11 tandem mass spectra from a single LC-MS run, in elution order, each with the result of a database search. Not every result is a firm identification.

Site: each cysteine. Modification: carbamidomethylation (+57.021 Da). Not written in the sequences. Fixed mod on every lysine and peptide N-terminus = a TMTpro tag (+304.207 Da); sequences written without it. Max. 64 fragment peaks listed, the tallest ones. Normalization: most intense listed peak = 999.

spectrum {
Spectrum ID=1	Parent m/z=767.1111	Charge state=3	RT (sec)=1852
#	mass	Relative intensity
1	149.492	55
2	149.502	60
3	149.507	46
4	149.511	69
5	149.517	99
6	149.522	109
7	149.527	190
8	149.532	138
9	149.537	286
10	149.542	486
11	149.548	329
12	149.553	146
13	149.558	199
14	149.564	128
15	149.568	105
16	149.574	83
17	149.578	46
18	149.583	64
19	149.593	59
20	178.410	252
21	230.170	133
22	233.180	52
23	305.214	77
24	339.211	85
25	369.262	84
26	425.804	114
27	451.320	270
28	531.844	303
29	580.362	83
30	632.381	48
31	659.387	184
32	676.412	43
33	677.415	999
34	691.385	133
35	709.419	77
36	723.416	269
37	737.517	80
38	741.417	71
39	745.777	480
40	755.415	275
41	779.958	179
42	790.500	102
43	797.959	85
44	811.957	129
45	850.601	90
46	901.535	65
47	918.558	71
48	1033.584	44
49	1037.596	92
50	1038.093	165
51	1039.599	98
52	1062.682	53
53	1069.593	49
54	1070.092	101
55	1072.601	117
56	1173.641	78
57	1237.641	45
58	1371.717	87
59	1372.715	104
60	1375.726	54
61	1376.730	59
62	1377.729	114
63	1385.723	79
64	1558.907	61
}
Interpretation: KLPDGM[+15.9949]DQLPEK - 99%
Labelled peaks:
cleaved tag 305.214
y_3++ 339.211
b_1++ 369.262
b_2++ 425.804
y_1 451.320
b_4++ 531.844
y_2 580.362
y_3 677.415
b_7++ 691.385
b_1 737.517
precursor-CH4SO+++ 745.777
b_8++ 755.415
y_4 790.500
b_9++ 811.957
b_2 850.601
y_5-NH3 901.535
y_5 918.558
y_6 1033.584
b_4 1062.682
y_8-CH4SO 1173.641
y_8 1237.641
y_10-CH4SO 1385.723
b_9-CH4SO 1558.907

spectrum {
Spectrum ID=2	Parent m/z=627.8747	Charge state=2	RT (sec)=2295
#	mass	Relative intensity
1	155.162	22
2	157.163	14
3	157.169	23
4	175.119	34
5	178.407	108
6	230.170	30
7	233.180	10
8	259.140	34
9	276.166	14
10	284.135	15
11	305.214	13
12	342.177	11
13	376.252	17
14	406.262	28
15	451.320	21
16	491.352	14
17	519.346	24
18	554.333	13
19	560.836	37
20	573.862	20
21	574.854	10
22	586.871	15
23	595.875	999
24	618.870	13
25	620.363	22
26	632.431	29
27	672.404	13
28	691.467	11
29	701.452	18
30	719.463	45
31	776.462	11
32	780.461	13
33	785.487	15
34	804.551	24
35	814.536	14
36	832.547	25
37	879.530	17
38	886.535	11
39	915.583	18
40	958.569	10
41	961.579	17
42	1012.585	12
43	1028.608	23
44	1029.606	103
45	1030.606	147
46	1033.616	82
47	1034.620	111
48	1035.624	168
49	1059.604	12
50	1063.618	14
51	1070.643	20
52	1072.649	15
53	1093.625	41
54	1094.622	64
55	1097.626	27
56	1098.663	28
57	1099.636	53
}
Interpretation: TILSLM[+15.9949]TR - 90%
Labelled peaks:
y_1 175.119
y_2-NH3 259.140
y_2 276.166
cleaved tag 305.214
b_1 406.262
a_2 491.352
b_2 519.346
precursor-CH4SO++ 595.875
precursor-H2O++ 618.870
b_3 632.431
y_6-CH4SO 672.404
a_4 691.467
b_4-H2O 701.452
b_4 719.463
y_7-CH4SO 785.487
a_5 804.551
b_5-H2O 814.536
b_5 832.547
b_6-CH4SO 915.583
b_6-H2O 961.579

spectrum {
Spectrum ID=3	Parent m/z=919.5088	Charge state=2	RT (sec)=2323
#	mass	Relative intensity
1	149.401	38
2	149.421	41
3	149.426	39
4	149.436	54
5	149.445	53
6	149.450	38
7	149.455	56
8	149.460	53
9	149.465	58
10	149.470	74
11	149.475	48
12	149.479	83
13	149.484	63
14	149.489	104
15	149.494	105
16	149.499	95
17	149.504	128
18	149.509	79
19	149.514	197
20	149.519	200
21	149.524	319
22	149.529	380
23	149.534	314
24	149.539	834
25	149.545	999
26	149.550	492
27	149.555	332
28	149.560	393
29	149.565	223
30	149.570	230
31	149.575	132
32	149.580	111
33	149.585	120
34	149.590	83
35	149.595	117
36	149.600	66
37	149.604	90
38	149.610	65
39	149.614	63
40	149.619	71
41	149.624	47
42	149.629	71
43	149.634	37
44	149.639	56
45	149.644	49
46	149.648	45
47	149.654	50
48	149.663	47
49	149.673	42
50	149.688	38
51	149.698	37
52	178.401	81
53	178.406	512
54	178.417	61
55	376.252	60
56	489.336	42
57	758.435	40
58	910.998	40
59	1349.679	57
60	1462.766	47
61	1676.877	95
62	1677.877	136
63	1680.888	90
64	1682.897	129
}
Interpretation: AINQQTGAFVEISR - 60%
Labelled peaks:
b_1 376.252
b_2 489.336
precursor-NH3++ 910.998
y_12 1349.679
y_13 1462.766

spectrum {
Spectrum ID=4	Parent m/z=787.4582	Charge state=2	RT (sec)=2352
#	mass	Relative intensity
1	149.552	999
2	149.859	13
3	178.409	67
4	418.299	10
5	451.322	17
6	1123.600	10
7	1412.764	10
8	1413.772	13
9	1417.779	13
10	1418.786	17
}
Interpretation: INETFVDK - 90%
Labelled peaks:
b_1 418.299
y_1 451.322
b_7 1123.600

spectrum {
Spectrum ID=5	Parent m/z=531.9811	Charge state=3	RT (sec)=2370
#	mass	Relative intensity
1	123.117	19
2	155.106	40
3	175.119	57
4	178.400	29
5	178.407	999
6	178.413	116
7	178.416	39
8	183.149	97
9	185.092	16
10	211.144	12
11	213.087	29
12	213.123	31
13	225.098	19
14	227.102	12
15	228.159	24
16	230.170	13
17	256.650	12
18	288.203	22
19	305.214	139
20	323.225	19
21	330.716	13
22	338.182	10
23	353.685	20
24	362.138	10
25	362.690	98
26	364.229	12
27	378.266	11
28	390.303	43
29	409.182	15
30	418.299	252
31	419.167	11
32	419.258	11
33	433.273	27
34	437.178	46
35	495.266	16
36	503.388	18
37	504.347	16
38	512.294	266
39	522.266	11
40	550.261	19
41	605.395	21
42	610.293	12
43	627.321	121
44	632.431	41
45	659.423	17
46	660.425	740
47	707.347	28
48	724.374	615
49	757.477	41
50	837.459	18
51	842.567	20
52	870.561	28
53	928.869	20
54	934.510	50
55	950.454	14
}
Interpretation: LIEPIPDSHIR - 99%
Labelled peaks:
y_1 175.119
int(PI-CO) 183.149
int(PD-CO) 185.092
int(PI) 211.144
int(PD) 213.087
int(SH) 225.098
int(EP) 227.102
y_4++ 256.650
y_2 288.203
cleaved tag 305.214
int(SHI) 338.182
y_6-H2O++ 353.685
y_6++ 362.690
a_1 390.303
b_1 418.299
int(PDSH) 437.178
y_4-NH3 495.266
a_2 503.388
y_4 512.294
int(PDSHI) 550.261
y_5-NH3 610.293
y_5 627.321
a_3 632.431
b_3 660.425
y_6-NH3 707.347
y_6 724.374
b_4 757.477
y_7 837.459
a_5 842.567
b_5 870.561
y_8 934.510

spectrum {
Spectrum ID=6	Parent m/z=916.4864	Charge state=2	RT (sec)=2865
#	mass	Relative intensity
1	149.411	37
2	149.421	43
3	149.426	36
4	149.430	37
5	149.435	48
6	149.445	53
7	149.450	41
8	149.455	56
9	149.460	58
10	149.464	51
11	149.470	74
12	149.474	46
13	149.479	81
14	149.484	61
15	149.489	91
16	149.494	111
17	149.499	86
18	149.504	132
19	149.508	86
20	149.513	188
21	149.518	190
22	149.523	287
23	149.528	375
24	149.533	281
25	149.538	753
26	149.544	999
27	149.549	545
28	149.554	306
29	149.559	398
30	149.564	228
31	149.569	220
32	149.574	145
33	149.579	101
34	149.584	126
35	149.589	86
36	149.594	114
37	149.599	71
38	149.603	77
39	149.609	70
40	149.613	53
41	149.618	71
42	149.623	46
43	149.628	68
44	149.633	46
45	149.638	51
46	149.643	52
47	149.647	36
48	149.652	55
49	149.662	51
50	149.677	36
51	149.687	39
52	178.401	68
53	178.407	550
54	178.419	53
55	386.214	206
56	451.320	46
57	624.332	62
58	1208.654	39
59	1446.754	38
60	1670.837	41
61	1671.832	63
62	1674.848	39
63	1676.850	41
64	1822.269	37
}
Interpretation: QNLAEMGLAVDPNR - 60%
Labelled peaks:
y_3 386.214
b_11 1446.754

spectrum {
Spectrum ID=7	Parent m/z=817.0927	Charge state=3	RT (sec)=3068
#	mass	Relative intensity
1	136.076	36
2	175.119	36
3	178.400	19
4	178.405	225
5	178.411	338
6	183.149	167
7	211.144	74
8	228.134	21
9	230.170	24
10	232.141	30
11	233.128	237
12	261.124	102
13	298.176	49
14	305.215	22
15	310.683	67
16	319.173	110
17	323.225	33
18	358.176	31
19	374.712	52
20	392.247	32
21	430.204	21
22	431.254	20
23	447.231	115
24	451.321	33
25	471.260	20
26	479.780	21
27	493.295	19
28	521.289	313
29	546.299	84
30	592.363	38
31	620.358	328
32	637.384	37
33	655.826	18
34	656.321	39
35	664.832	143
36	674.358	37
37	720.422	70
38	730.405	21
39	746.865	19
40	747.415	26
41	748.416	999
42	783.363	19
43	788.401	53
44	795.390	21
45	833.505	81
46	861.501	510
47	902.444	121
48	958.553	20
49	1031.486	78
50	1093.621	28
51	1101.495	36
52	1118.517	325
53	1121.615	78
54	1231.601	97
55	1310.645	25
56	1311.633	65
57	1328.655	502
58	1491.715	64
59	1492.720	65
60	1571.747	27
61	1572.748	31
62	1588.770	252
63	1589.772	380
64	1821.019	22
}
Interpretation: SEVQIPYPLSENNQVQSGR - 99%
Labelled peaks:
immonium Y 136.076
y_1 175.119
int(IP-CO) 183.149
int(IP) 211.144
int(VQ) 228.134
y_2 232.141
int(PY-CO) 233.128
int(PY) 261.124
int(PLS) 298.176
cleaved tag 305.215
y_3 319.173
int(PYP) 358.176
b_1 392.247
y_4-NH3 430.204
y_4 447.231
int(IPYP) 471.260
a_2 493.295
b_2 521.289
y_5 546.299
a_3 592.363
b_3 620.358
y_12-H2O++ 655.826
y_12-NH3++ 656.321
y_12++ 664.832
y_6 674.358
a_4 720.422
b_4-H2O 730.405
b_4 748.416
y_7 788.401
a_5 833.505
b_5 861.501
y_8 902.444
b_6 958.553
y_9 1031.486
a_7 1093.621
y_10-NH3 1101.495
y_10 1118.517
b_7 1121.615
y_11 1231.601
y_12-H2O 1310.645
y_12-NH3 1311.633
y_12 1328.655
y_13 1491.715
y_13 13C 1492.720
y_14-NH3 1571.747
y_14-NH3 13C 1572.748
y_14 1588.770
y_14 13C 1589.772

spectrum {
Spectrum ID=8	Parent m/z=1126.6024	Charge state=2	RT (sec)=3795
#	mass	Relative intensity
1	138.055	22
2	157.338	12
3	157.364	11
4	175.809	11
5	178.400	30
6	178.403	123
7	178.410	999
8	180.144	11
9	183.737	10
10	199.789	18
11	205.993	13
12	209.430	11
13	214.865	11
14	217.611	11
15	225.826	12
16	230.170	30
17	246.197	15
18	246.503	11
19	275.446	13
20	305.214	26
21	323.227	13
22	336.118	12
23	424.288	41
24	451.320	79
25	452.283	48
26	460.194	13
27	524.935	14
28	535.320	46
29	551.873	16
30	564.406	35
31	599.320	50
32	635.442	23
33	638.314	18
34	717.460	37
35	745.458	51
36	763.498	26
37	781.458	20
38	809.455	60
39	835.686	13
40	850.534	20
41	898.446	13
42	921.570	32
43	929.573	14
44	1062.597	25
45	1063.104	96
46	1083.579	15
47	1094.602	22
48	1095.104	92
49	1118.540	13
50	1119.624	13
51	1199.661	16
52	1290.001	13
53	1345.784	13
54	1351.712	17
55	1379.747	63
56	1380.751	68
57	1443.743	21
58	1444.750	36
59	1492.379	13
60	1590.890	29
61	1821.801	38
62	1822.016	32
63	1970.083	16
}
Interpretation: FM[+15.9949]PIPM[+15.9949]YDASQALK - 99%
Labelled peaks:
cleaved tag 305.214
a_1 424.288
y_1 451.320
b_1 452.283
b_2-CH4SO 535.320
y_2 564.406
b_2 599.320
y_3 635.442
b_4-CH4SO 745.458
y_4 763.498
a_4 781.458
b_4 809.455
y_5 850.534
y_6 921.570
precursor-CH4SO++ 1094.602
y_8 1199.661
y_10-CH4SO 1379.747
y_10-CH4SO 13C 1380.751
y_10 1443.743
y_10 13C 1444.750

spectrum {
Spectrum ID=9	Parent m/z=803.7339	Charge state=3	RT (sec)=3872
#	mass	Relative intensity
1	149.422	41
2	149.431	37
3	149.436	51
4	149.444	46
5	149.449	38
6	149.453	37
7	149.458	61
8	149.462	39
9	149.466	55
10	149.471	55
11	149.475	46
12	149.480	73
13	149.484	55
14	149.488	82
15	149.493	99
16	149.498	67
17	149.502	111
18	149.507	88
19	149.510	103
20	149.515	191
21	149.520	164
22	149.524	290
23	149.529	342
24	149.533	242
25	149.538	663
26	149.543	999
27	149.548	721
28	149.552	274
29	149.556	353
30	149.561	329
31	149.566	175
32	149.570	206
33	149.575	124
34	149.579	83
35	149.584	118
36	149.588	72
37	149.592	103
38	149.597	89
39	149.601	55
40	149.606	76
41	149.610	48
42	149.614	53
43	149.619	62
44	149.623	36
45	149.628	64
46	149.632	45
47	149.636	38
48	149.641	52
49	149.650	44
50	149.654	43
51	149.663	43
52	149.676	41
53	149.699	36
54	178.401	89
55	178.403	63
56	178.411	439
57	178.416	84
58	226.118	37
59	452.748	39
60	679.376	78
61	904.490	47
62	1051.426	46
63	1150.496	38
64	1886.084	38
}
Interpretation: VM[+15.9949]QPQILEVNFNPDCER - 90%
Labelled peaks:
b_3 679.376
b_5 904.490
y_8 1051.426
y_9 1150.496

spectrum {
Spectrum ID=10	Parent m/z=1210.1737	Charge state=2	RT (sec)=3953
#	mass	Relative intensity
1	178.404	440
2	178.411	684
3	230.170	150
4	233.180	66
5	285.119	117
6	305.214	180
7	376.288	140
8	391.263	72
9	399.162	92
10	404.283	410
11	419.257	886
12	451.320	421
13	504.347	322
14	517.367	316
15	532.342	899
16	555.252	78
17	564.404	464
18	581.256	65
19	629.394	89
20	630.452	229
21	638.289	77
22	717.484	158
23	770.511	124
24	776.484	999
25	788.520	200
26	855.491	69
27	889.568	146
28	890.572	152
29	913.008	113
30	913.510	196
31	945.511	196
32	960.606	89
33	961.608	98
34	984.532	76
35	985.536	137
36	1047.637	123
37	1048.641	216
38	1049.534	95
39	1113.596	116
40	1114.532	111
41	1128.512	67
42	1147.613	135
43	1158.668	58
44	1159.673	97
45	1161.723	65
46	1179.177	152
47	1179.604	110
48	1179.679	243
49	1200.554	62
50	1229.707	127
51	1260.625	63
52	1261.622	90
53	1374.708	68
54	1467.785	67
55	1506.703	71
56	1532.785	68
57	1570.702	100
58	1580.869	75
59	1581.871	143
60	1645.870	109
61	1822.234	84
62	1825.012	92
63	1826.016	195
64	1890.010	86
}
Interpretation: NLPPEEQM[+15.9949]ISALPDIK - 99%
Labelled peaks:
cleaved tag 305.214
a_1 391.263
b_1 419.257
y_1 451.320
a_2 504.347
b_2 532.342
y_2 564.404
int(PPEEQ) 581.256
b_3 629.394
y_4 776.484
b_5 855.491
y_5 889.568
y_5 13C 890.572
y_6 960.606
y_6 13C 961.608
b_6 984.532
y_7 1047.637

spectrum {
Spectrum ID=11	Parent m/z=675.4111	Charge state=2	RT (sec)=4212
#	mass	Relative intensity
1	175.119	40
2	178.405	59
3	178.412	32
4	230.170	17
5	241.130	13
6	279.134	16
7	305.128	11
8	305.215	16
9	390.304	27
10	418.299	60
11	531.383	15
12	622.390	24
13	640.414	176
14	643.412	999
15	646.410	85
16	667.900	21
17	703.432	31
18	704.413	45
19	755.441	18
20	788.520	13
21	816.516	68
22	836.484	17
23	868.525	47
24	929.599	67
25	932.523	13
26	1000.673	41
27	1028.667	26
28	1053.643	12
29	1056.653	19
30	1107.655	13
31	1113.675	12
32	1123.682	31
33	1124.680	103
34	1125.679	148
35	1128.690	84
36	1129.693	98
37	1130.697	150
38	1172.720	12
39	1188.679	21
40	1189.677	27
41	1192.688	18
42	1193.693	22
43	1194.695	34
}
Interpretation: IIDGLLVM[+15.9949]R - 99%
Labelled peaks:
y_1 175.119
y_2-NH3 305.128
cleaved tag 305.215
a_1 390.304
b_1 418.299
b_2 531.383
y_6-CH4SO 640.414
precursor-CH4SO++ 643.412
b_3 646.410
b_4 703.432
y_6 704.413
y_7-CH4SO 755.441
a_5 788.520
b_5 816.516
y_8-CH4SO 868.525
b_6 929.599
y_8 932.523
a_7 1000.673
b_7 1028.667

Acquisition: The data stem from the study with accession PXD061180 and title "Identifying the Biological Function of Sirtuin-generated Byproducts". The material is from Homo sapiens. Conditions of this sample: strain: HCT116; material: cell lysate; extract: soluble fraction after 48-58 °C heat gradient; multiplexed treatments: water control, O-acetyl-ADP-ribose, ADP-ribose, nicotinamide, NAD, AMP (1 mM each). Proteins were proteolysed with trypsin. Spectra from Orbitrap Fusion Lumos, fragmentation method HCD.